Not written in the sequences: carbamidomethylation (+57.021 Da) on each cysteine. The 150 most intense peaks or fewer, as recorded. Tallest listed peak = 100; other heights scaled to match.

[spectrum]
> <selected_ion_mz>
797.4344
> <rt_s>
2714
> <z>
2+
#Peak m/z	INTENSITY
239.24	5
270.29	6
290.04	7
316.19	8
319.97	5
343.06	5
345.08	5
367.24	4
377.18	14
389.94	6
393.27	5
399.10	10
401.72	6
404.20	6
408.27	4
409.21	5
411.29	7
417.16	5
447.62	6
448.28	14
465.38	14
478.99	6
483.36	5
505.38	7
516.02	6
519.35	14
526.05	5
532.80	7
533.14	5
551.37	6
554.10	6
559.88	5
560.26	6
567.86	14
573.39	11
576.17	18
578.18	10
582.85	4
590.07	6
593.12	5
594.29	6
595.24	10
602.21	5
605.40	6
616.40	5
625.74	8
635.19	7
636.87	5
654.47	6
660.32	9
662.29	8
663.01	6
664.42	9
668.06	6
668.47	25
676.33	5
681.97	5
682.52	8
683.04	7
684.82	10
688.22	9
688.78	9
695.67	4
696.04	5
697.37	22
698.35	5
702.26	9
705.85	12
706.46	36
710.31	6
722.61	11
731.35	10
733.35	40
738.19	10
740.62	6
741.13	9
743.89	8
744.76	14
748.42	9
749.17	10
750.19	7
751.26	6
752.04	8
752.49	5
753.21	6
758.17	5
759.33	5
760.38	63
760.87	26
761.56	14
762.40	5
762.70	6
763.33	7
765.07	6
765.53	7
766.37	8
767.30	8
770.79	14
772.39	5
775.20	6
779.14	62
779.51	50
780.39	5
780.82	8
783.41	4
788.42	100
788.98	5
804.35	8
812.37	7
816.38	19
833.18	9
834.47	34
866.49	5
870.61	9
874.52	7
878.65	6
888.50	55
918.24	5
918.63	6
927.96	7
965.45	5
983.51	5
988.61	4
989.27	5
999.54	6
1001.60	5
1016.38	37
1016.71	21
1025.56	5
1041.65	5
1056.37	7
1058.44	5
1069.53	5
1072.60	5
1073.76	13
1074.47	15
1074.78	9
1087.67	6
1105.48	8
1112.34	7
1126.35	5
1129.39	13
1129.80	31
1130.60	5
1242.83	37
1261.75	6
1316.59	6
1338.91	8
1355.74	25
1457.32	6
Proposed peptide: HTILLQQPTSAAASR
Certainty: 99%
Alternatives: -
Chemical formula: C68H116N22O22 | Calculated monoisotopic mass: 1592.8635 Da | Precursor error: -5.8 ppm | Intensity explained: 30% | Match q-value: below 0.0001 | Organism: Prymnesium parvum | Observed mass: 1592.854 Da | Stretches of unproven order: H1-T2, P8-A11, A13-R15
Annotation: 404.20 is y4, 760.38 is y8, 888.50 is y9 +Q, 1016.38 is y10 +Q, 1129.80 is y11 +L, 1242.83 is y12 +L, 1355.74 is y13 +I, 239.24 is b2 +HT, 465.38 is b4 +IL, 578.18 is b5 +L, 706.46 is b6 +Q, 834.47 is b7 +Q, 1261.75 is b12, 316.19 is y3-NH3, 999.54 is y10-NH3, 816.38 is b7-H2O, 788.42 is prec-H2O²⁺

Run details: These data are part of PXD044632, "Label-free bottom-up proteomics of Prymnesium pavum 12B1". The analysed material came from Prymnesium parvum. Bottom-up label-free proteomics of the haptophyte alga Prymnesium parvum strain 12B1, aimed at finding tryptic peptides that confirm expression of the putative giant PKZILLA polyketide synthase proteins. One cell pellet was digested and injected three times as technical replicates. Experimental condition: strain: 12B1; material: lyophilized cell pellet; extract: tryptic peptides (urea/SDS lysate). Protein cleavage by trypsin. Note that the data were acquired on Orbitrap Fusion with CID fragmentation. Low-resolution MS/MS; allow 0.5 m/z on fragment masses.